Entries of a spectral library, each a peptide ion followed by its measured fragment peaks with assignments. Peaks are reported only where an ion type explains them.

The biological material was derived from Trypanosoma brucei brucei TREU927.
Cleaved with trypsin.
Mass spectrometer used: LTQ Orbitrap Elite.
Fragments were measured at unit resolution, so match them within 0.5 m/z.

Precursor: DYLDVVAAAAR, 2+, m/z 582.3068
246.2 289 "y2"
251.1 510 "a2"
279.1 256 "b2"
317.2 197 "y3"
388.2 608 "y4"
392.2 159 "b3"
459.3 525 "y5"
507.3 157 "b4"
524.8 226 "y10++"
558.3 999 "y6"
559.4 120 "y6 M+1"
606.3 583 "b5"
607.4 122 "b5 M+1"
657.5 250 "y7"
705.4 366 "b6"
772.5 689 "y8"
776.5 284 "b7"
847.5 158 "b8"
885.6 250 "y9"
918.6 342 "b9"
Reliability: very high

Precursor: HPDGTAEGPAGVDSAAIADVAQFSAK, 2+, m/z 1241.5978
651.2 157 "y6"
708.3 173 "b7"
750.4 359 "y7"
936.5 226 "y9"
1049.5 276 "y10"
1067.4 145 "y23++"
1089.6 187 "b12"
1120.6 172 "y11"
1173.3 999 "y25++"
1186.6 845 "b13-H2O"
1187.6 400 "b13-H2O M+1"
1191.8 214 "y12"
1204.7 344 "b13"
1278.8 620 "y13"
1279.7 261 "y13 M+1"
1393.8 269 "y14"
1394.7 184 "y14 M+1"
1549.8 222 "y16"
1732.9 193 "b19"
1774.9 310 "y19"
1775.9 289 "y19 M+1"
Reliability: very high

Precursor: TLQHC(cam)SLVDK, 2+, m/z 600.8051
187.1 132 "a2"
215.1 83 "b2"
262.1 151 "y2"
361.2 73 "y3"
429.9 79 "y7++"
452.3 52 "a4"
480.3 78 "b4"
485.0 999 "y8-H2O++"
493.9 131 "y8++"
544.3 73 "y5-NH3"
550.5 154 "y9++"
561.5 88 "y5"
591.9 312 "p-H2O++"
721.4 213 "y6"
722.4 92 "y6 M+1"
822.5 68 "b7-H2O"
840.4 122 "b7"
858.4 551 "y7"
859.4 237 "y7 M+1"
939.5 170 "b8"
940.6 74 "b8 M+1"
969.4 60 "y8-NH3"
986.5 227 "y8"
1054.5 112 "b9"
1055.5 67 "b9 M+1"
Reliability: very high

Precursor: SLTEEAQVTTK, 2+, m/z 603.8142
349.2 126 "y3"
448.2 171 "y4"
560.5 155 "b5"
576.5 219 "y5"
594.9 999 "p-H2O++"
647.4 134 "y6"
776.5 132 "y7"
1006.6 194 "y9"
Reliability: very high